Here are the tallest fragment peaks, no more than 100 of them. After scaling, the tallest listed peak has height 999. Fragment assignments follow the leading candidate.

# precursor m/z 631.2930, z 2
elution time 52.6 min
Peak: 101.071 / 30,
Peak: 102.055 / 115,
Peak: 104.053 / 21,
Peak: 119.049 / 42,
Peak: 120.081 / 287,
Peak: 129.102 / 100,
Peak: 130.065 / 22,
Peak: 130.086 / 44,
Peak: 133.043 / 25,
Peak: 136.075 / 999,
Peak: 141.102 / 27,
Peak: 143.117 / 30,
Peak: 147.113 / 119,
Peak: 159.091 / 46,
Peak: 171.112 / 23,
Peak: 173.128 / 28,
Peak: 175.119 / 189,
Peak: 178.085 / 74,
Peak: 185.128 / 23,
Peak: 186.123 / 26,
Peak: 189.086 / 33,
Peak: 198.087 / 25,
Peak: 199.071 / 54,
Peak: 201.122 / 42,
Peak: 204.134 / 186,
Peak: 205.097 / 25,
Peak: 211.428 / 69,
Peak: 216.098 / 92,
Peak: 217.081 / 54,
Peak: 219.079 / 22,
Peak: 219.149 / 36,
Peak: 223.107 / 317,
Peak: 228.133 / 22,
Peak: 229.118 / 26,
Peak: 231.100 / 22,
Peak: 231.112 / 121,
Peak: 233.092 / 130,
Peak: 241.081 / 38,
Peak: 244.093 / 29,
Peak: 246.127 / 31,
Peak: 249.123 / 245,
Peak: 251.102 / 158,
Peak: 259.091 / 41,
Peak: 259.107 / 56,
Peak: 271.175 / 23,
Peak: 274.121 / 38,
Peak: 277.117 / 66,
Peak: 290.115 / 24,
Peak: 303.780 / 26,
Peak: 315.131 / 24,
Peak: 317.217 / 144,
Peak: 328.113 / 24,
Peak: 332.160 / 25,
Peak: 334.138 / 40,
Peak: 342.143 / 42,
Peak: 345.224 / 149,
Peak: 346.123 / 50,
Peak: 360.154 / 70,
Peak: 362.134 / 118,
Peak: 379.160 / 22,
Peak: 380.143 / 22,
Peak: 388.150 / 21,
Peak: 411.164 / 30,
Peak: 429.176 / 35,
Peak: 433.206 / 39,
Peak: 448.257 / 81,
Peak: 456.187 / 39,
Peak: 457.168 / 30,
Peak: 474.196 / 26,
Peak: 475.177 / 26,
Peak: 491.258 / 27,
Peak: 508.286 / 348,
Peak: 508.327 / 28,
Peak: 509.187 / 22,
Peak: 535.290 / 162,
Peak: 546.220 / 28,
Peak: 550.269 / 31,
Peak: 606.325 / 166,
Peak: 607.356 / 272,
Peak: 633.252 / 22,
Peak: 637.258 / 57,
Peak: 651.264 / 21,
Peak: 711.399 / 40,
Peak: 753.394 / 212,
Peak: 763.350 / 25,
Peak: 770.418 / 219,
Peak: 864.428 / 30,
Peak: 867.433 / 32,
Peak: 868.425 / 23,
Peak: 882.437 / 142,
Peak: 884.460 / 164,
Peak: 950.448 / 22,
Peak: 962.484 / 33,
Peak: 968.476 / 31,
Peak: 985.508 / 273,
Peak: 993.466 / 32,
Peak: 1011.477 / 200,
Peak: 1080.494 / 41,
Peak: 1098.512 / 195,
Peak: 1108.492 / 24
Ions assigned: 147.113 [y1 +K], 204.134 [y2 +G], 317.217 [y3 +L], 448.257 [y4 +M], 535.290 [y5 +S], 606.325 [y6 +A], 753.394 [y7 +F], 882.437 [y8 +E], 1011.477 [y9 +E], 1098.512 [y10 +S], 251.102 [b2 +YS], 380.143 [b3 +E], 509.187 [b4 +E], 129.102 [y1-H2O], 130.086 [y1-NH3], 186.123 [y2-H2O], 864.428 [y8-H2O], 433.206 [y8-NH3++], 993.466 [y9-H2O], 1080.494 [y10-H2O], 233.092 [b2-H2O], 362.134 [b3-H2O], 223.107 [a2], 143.117 [int(LG-CO)], 171.112 [int(LG)], 189.086 [int(SE-CO)], 199.071 [int(SE-H2O)], 217.081 [int(SE)], 219.079 [int(SM)], 241.081 [int(EE-H2O)], 249.123 [int(EF-CO)], 259.091 [int(EE)], 259.107 [int(EF-H2O)], 277.117 [int(EF)], 290.115 [int(ASM)], 328.113 [int(SEE-H2O)], 346.123 [int(SEE)], 102.055 [E immonium], 104.053 [M immonium], 120.081 [F immonium], 136.075 [Y immonium]
Ranked matches: {"YSEEFASMLGK": "secure, 99%"}
Modified residues: none
Elemental formula: C56H84N12O19S
Calculated monoisotopic mass: 1260.5696 Da
Cleavages seen: 10 of 10
Measured neutral mass: 1260.571 Da
Order taken from the database: none

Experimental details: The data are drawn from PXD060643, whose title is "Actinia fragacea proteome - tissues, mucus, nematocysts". Source species: Actinia fragacea. Experimental condition: material: nematocysts; extract: SDT buffer protein extract, trypsin digest. The proteins had been digested by trypsin. The instrument in this experiment was Q Exactive HF.